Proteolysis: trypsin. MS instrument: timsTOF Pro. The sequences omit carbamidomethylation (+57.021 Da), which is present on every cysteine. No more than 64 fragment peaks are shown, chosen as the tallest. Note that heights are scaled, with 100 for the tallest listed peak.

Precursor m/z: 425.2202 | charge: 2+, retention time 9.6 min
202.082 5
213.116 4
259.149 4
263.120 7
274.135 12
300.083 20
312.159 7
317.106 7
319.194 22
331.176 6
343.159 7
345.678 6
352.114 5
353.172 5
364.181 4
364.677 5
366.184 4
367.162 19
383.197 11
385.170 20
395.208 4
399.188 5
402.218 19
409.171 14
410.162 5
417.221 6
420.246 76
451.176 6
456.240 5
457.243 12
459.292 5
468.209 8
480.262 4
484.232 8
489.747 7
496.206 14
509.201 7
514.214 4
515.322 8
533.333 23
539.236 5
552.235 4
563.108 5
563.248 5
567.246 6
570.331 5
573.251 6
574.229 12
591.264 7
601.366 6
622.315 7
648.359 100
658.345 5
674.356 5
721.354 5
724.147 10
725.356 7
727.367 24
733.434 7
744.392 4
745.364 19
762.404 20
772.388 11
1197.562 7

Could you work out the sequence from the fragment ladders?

Neutral mass 848.426 Da (precursor m/z 425.2202, 2+).

y ladder, read from the C-terminal end, beginning with water plus a proton (19.018):
y? 319.194: +300.176 = residues not identified by this step
y? 420.246: +101.052 = T
y? 533.333: +113.087 = L/I
y? 648.359: +115.026 = D
y? 762.404: +114.045 = N
From: last y ion; to: whole peptide (MH+); difference: 87.03 = S

b ions: N-terminus first, starting mass one proton (1.007):
b2 202.082: +201.075 = a gap that fits N + S (order open)
b3 317.106: +115.024 = D

Putting the steps together: SNDLT{300.176}. This is not a full sequence. Any L could be I.

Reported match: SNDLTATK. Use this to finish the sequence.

300.176 = ATK (calculated 300.180)
Total: 848.424 Da calculated, 848.426 Da from the precursor.

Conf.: secure
Labelled peaks: b2 (202.08), b3-NH3 (300.08), b3 (317.11), y3 (319.19), int. NDL (343.16), y4 (420.25), b5-NH3 (514.21), y5-H2O (515.32), y5 (533.33), y6 (648.36), y7-H2O (744.39), y7-NH3 (745.36), y7 (762.40)